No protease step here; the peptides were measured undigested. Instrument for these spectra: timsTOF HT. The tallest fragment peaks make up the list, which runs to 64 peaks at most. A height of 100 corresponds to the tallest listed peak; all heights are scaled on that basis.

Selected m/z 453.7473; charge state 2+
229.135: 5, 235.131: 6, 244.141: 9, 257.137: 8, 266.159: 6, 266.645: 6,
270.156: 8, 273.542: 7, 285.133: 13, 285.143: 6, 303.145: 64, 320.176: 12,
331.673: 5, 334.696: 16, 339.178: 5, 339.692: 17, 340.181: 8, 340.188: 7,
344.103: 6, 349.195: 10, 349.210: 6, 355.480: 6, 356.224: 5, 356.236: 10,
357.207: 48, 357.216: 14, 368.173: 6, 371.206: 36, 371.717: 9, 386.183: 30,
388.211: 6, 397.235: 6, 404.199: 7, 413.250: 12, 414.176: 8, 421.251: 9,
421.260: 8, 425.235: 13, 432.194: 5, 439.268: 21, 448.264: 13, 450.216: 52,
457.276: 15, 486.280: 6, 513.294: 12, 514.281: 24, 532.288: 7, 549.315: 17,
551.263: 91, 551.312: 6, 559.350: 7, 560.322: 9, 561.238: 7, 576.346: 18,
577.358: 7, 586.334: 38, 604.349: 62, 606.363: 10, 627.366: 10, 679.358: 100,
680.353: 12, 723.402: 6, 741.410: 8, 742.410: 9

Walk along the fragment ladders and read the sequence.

In neutral form, the 2+ precursor at m/z 453.7473 has a mass of 905.480 Da.

The y series is read from the C-terminus and starts from water plus a proton (19.018):
y2 303.145: +284.127 = possibly F + H
y3 450.216: +147.071 = F
y4 551.263: +101.047 = T
y5 679.358: +128.095 = K
From the end of the y ladder to the whole peptide (MH+): 227.13 = possibly A + R, or L/I + N, or Q + V

Series: b; read from: N-terminus; start: a proton (1.007):
b 356.224: +355.217 = an open gap
b 457.276: +101.052 = T
b 604.349: +147.073 = F
b 741.410: +137.061 = H
Remainder from the last b ion to MH+ minus water: 147.07 = F

Combined: {227.13}KTFHF. These steps give only the mass of each gap.

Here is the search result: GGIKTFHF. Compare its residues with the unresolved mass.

GGI weighs 227.127, for the gap of 227.13.
The whole peptide comes to 905.476 Da, against 905.480 measured.

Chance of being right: 0.99
Assigned peaks: 285.13: y2-H2O, 303.15: y2, 331.67: y5-NH3^2, 340.18: y5^2, 356.22: b4, 368.17: internal TFH-H2O, 371.21: b7^2, 386.18: internal TFH, 388.21: y6-NH3^2, 425.24: y7^2, 439.27: b5-H2O, 450.22: y3, 457.28: b5, 514.28: internal KTFH, 551.26: y4, 586.33: b6-H2O, 604.35: b6, 679.36: y5, 723.40: b7-H2O, 741.41: b7